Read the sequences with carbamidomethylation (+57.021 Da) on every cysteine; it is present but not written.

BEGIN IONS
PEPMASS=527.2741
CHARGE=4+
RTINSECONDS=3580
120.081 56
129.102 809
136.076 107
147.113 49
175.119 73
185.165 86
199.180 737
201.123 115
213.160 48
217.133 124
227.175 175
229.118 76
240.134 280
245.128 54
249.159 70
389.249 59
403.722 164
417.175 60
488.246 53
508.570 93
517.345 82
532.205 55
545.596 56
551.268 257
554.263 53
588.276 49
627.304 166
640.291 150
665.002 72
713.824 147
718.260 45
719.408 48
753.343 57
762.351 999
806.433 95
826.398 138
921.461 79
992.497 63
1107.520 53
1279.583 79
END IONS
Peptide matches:
* LIVEKPFGDDADSSDKITR - 0.99
Modifications: none
Error: +1.5 ppm
Share of listed intensity explained: 75%
Observed mass: 2105.067 Da
Order not fixed by the main ion series: V3-E4, G8-D9, S14-D15, I17-T18
Ions assigned: 120.081 imm. F; 175.119 y1; 185.165 int(IV-CO); 199.180 a2; 201.123 int(VE-CO); 213.160 int(IV); 217.133 int(PF-CO); 227.175 b2; 229.118 int(VE); 245.128 int(PF); 389.249 y3; 403.722 y7++; 417.175 int(PFGD); 508.570 y14+++; 517.345 y4; 532.205 int(PFGDD); 551.268 y15+++; 554.263 y10++; 627.304 y17+++; 640.291 y12++; 665.002 y18+++; 713.824 y13++; 719.408 y6; 753.343 y14-H2O++; 762.351 y14++; 806.433 y7; 826.398 y15++; 921.461 y8; 992.497 y9; 1107.520 y10; 1279.583 y12

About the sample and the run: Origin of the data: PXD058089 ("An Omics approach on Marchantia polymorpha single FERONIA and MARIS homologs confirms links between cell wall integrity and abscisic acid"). This sample is of Marchantia polymorpha origin. Sample details: run type: fraction series; material: thallus with rhizoids; pooled conditions: Tak-1, Tak-2, Mpfer-1, Mpmri-1; extract: strong cation exchange fractionation; fraction: SCX fraction 8. Enzyme: trypsin. Acquisition details: instrument Q Exactive Plus, fragmentation HCD.